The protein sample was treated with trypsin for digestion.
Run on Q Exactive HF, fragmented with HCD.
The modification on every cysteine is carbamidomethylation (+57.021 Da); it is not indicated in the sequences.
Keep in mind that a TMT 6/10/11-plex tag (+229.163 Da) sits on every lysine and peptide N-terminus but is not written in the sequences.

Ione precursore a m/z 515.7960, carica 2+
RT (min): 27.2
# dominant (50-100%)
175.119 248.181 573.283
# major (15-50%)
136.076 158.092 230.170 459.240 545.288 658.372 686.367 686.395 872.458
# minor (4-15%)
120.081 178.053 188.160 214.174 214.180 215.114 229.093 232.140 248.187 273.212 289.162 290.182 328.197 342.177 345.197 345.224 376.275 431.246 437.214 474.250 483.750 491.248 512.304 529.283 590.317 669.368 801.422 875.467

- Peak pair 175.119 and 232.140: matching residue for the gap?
  It works out to 57.021, which fits glycine (G) (residue mass 57.021).

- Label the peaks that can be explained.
  175.12 [y1], 232.14 [y2], 345.22 [y3], 686.40 [y6], 345.20 [b1], 459.24 [b2], 573.28 [b3], 686.37 [b4], 158.09 [y1-NH3], 215.11 [y2-NH3], 328.20 [y3-NH3], 669.37 [y6-NH3], 431.25 [a2], 545.29 [a3], 658.37 [a4], 229.09 [int NN], 342.18 [int NNL], 230.17 [intact tag]

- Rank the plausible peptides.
  1) DNNLLGR (confidence 99%)

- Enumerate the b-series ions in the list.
  b1, b2, b3 and b4.